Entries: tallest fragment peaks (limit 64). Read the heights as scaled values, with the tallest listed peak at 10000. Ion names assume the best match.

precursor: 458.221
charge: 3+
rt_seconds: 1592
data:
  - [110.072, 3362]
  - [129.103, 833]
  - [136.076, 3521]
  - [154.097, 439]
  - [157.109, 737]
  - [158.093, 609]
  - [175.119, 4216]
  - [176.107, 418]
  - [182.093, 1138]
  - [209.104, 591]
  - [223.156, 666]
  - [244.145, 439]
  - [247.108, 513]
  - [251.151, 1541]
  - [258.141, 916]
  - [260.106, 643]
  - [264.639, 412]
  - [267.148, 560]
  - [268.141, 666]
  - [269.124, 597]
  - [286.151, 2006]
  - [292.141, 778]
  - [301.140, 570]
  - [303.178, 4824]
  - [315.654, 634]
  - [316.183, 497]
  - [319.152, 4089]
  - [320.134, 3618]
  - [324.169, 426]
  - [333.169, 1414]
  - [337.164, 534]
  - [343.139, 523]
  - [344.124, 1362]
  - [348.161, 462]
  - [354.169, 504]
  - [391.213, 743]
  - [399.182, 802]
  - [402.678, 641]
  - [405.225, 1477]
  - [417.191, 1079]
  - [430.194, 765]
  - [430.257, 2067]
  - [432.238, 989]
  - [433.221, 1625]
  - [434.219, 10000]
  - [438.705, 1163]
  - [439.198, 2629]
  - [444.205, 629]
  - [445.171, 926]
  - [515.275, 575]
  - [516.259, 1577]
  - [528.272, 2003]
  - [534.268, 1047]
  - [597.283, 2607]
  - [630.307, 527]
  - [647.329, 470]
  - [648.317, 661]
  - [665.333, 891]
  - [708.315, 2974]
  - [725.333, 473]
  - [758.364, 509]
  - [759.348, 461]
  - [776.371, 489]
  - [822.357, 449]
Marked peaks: y1 at 175.119 | y2 at 303.178 | y3 at 434.219 | y4 at 597.283 | b3 at 320.134 | b4 at 433.221 | b5 at 534.268 | b6 at 648.317 | b7 at 776.371 | y1-H2O at 157.109 | y1-NH3 at 158.093 | y2-NH3 at 286.151 | y3-NH3 at 417.191 | y5-NH3 at 708.315 | y6-NH3 at 822.357 | b5-H2O at 516.259 | b6-H2O at 630.307 | b6-H2O²⁺ at 315.654 | b7-H2O at 758.364 | b7-NH3 at 759.348 | a3 at 292.141 | a4 at 405.225 | int(AH) at 209.104 | int(HL-CO) at 223.156 | int(HL) at 251.151 | int(MQ) at 260.106 | immonium H at 110.072 | immonium Y at 136.076
Rank 1: [Gln->pyro-Glu]-QAHLTNQYMQR (prob. 99%)
Elemental formula: C58H89N19O18S | Intensity explained: 62% | Organism: Homo sapiens | Order not fixed by the main ion series: Q1-H3

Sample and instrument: Source species: Homo sapiens. Protease: trypsin. Which fragmentation method? HCD.